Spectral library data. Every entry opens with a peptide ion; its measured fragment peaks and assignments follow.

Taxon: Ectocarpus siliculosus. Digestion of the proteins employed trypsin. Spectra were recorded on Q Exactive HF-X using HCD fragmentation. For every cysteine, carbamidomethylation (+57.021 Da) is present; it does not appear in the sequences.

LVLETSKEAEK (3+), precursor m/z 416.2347
1) 102.055=17.5 = imm. E
2) 110.072=17.7
3) 115.087=10.1
4) 120.081=33.8
5) 129.102=47.2 = y1-H2O
6) 130.086=19.0 = y1-NH3
7) 136.076=86.2
8) 147.113=32.3 = y1
9) 158.093=9.6
10) 173.129=8.4
11) 175.119=66.2
12) 177.103=8.8
13) 185.165=76.2 = a2
14) 197.129=32.2
15) 204.134=14.3
16) 213.160=24.2 = b2
17) 215.139=100.0
18) 232.141=20.6
19) 243.134=35.2
20) 246.124=47.0
21) 249.160=18.7
22) 274.118=29.2
23) 294.666=15.6
24) 312.178=64.0
25) 331.208=14.2
26) 345.977=9.5
27) 396.707=12.0 = y7++
28) 402.179=14.3
29) 406.725=26.9
30) 425.262=47.3
31) 430.280=19.4
32) 452.224=14.8 = y8-H2O++
33) 461.232=9.1 = y8++
34) 517.772=35.7 = y9++
35) 541.318=9.1
36) 558.336=33.2
37) 588.324=63.9
38) 691.366=9.1 = y6
39) 792.411=27.2 = y7
40) 921.455=14.4 = y8
Est. probability: 99%

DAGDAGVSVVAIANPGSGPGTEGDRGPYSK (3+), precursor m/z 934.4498
1) 244.093=37.3 = b3
2) 286.176=12.3 = VSV internal
3) 315.129=12.3 = AGDA internal
4) 341.108=9.9 = b4-H2O
5) 357.213=25.4 = SVVA internal
6) 359.119=43.9 = b4
7) 430.155=26.9 = b5
8) 469.169=10.2 = b6-H2O
9) 470.297=11.1
10) 487.177=40.9 = b6
11) 558.250=14.4 = a7
12) 568.234=16.4 = b7-H2O
13) 586.245=37.2 = b7
14) 655.267=25.5 = b8-H2O
15) 673.277=12.1 = b8
16) 707.384=18.1 = y6
17) 754.332=15.0 = b9-H2O
18) 772.353=15.3 = b9
19) 781.365=79.0 = y16++
20) 838.388=35.4 = y17++
21) 873.905=38.5 = y18++
22) 877.859=11.6
23) 879.430=14.4 = y8
24) 919.432=13.1
25) 926.409=10.5
26) 930.447=31.9 = y19++
27) 965.968=60.9 = y20++
28) 1015.500=67.9 = y21++
29) 1065.035=24.1 = y22++
30) 1108.553=100.0 = y23++
31) 1158.092=14.9 = y24++
32) 1186.602=38.9 = y25++
33) 1222.120=17.7 = y26++
34) 1263.597=18.8 = y12
35) 1320.616=19.9 = y13
36) 1407.648=10.0 = y14
37) 1464.674=12.3 = y15
38) 1561.725=77.7 = y16
39) 1675.767=23.7 = y17
40) 1746.813=24.3 = y18
Est. probability: 99%

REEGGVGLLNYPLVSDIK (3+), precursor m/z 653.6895
1) 136.076=76.2 = imm. Y
2) 143.118=17.7
3) 147.113=30.5 = y1
4) 173.092=23.8
5) 201.088=43.0
6) 202.108=16.5
7) 228.135=17.8 = LN internal
8) 260.197=18.2 = y2
9) 329.145=18.1
10) 343.163=20.2 = b7++
11) 400.180=17.9
12) 462.259=20.5 = y4
13) 499.253=16.4
14) 504.266=17.0 = b10-H2O++
15) 512.273=28.0 = PLVSD internal
16) 561.322=20.6 = y5
17) 594.807=17.3 = b11++
18) 603.338=16.3
19) 641.328=18.4
20) 642.326=33.3
21) 644.370=17.9
22) 675.416=16.4
23) 685.325=81.1 = b7
24) 713.363=17.8
25) 732.377=18.5
26) 733.381=19.2
27) 770.415=29.3 = a8
28) 771.464=100.0 = y7
29) 798.411=89.7 = b8
30) 803.415=42.9
31) 804.423=69.7
32) 809.436=21.7
33) 844.954=19.7
34) 911.496=27.2 = b9
35) 917.524=19.6
36) 934.529=15.9 = y8
37) 973.522=17.8
38) 974.526=37.2
39) 1025.537=41.9 = b10
40) 1048.568=26.6 = y9
Est. probability: 99%

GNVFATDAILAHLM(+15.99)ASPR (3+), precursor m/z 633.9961
1) 136.076=11.5
2) 155.045=20.0 = b2-NH3
3) 159.092=13.1
4) 172.072=100.0 = b2
5) 175.119=10.4 = y1
6) 202.107=16.1
7) 219.113=9.3 = FA internal
8) 219.149=8.4
9) 226.119=17.1
10) 243.146=13.6 = a3
11) 271.140=35.0 = b3
12) 288.119=20.4 = ATD internal
13) 359.157=17.3 = ATDA internal
14) 373.185=13.4
15) 401.203=7.5 = TDAI internal
16) 446.236=11.5
17) 472.237=10.0
18) 506.288=10.4
19) 506.776=7.5
20) 513.280=7.8 = y5-CH4SO
21) 562.817=7.3 = y10++
22) 577.276=10.8 = y5
23) 598.336=11.0 = y11++
24) 598.878=9.2
25) 626.366=7.8 = y6-CH4SO
26) 632.316=12.1
27) 655.848=9.2 = y12++
28) 690.360=14.2 = y6
29) 706.372=21.5 = y13++
30) 709.894=10.3 = y14-CH4SO++
31) 732.387=7.5
32) 741.890=24.1 = y14++
33) 763.422=15.2 = y7-CH4SO
34) 783.428=7.7 = y15-CH4SO++
35) 815.424=16.4 = y15++
36) 827.419=23.8 = y7
37) 834.461=18.2 = y8-CH4SO
38) 898.457=28.8 = y8
39) 947.543=18.5 = y9-CH4SO
40) 1011.541=23.7 = y9
Est. probability: 99%